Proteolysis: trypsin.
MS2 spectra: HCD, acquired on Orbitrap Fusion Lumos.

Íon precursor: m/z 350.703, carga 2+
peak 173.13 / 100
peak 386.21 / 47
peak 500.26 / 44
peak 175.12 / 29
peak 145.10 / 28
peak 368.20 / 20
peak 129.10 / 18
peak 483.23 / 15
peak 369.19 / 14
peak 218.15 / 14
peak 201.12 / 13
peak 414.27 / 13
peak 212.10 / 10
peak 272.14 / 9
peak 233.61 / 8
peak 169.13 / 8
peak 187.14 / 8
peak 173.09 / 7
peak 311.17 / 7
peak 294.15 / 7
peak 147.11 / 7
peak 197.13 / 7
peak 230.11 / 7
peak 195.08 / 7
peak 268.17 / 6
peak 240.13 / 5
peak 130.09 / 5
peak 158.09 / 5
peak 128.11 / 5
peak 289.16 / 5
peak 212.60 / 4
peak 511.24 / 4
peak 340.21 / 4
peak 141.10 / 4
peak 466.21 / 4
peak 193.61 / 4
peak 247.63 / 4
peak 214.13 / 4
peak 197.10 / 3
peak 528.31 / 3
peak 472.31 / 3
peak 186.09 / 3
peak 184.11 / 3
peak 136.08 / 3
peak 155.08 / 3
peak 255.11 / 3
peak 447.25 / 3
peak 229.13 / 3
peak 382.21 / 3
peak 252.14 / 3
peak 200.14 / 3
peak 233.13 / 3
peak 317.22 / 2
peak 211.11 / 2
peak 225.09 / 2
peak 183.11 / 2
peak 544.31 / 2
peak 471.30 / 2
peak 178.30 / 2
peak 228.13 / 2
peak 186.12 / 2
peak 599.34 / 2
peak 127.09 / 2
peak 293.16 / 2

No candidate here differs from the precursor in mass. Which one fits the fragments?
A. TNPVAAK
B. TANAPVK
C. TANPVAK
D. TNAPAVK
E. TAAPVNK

C - TANPVAK. Number of matched b and y ions: 3 for A, 5 for B, 7 for C, 4 for D and 4 for E.

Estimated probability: 99%
Interpreted peaks: 145.10 (a2); 129.10 (y1-18); 218.15 (y2); 201.12 (y2-17); 414.27 (y4); 173.09 (b2); 147.11 (y1); 130.09 (y1-17); 528.31 (y5); 155.08 (b2-18); 200.14 (y2-18); 317.22 (y3); 599.34 (y6)